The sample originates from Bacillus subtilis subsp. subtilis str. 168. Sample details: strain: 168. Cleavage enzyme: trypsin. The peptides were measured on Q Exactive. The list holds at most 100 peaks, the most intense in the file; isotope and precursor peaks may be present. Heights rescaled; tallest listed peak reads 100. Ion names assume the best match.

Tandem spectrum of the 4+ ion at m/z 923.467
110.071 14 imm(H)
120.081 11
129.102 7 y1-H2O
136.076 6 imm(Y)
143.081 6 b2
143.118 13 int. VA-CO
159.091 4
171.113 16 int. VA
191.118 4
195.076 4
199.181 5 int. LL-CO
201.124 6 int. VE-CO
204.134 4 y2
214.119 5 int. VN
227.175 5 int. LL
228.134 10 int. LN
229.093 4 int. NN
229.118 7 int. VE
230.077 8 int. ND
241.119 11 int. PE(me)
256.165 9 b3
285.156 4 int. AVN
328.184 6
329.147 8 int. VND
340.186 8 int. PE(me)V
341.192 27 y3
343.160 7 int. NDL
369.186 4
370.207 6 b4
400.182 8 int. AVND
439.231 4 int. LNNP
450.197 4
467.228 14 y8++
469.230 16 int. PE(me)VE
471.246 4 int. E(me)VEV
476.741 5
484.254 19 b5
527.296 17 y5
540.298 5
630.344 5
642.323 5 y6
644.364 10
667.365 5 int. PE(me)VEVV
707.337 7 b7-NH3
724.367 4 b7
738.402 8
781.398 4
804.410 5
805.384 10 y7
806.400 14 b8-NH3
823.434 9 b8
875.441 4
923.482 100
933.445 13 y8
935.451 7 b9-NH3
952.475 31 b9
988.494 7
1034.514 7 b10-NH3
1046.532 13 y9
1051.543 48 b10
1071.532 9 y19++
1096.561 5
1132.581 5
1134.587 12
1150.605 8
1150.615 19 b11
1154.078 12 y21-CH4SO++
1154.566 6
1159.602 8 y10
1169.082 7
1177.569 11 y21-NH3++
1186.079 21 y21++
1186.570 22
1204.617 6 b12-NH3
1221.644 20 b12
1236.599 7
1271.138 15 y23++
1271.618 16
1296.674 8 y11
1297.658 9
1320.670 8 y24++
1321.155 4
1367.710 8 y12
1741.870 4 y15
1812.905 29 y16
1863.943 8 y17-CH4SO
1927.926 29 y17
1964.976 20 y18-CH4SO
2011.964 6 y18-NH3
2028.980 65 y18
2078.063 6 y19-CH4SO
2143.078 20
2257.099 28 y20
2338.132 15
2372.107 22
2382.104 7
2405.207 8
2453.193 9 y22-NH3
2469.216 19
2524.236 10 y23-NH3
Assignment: AALNNPE(me)VEVVAVNDLTDANM(ox)LAHLLQYDSVHGK (0.90)
Molecular formula: C160H256N44O54S; Explained intensity: 68%; Bonds covered: 27 of 33; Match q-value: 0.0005; Species: Bacillus subtilis; Measured neutral mass: 3689.839 Da